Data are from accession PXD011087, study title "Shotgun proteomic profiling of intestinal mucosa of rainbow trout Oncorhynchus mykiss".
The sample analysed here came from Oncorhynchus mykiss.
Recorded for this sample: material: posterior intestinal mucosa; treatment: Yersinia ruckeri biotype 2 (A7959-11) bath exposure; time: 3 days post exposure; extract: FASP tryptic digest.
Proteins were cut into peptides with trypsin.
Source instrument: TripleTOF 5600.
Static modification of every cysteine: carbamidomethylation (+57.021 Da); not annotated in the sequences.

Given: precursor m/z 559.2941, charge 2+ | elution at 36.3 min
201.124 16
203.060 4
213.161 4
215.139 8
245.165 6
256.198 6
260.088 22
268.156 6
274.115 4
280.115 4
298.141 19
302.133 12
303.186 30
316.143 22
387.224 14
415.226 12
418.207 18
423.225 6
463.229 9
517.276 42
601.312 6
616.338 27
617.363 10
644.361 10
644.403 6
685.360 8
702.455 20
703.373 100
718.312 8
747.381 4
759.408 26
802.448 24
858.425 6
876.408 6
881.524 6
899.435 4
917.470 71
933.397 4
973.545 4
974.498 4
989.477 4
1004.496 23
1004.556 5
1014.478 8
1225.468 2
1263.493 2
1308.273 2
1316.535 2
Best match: LSDVSVVDGAR - 99%
Molecular formula: C46H80N14O18
Theoretical neutral mass: 1116.5775 Da
Mass error: -3.4 ppm
Intensity explained: 59%
Bond coverage: 7 of 10
Precursor neutral mass: 1116.574 Da
Order not fixed by the main ion series: D8-R11
Peak labels:
- 201.12: b2
- 298.14: b3-H2O
- 302.13: internal-SDV
- 387.22: a4
- 415.23: b4
- 418.21: y4
- 517.28: y5
- 601.31: b6
- 616.34: y6
- 685.36: y7-H2O
- 703.37: y7
- 802.45: y8
- 917.47: y9
- 1004.50: y10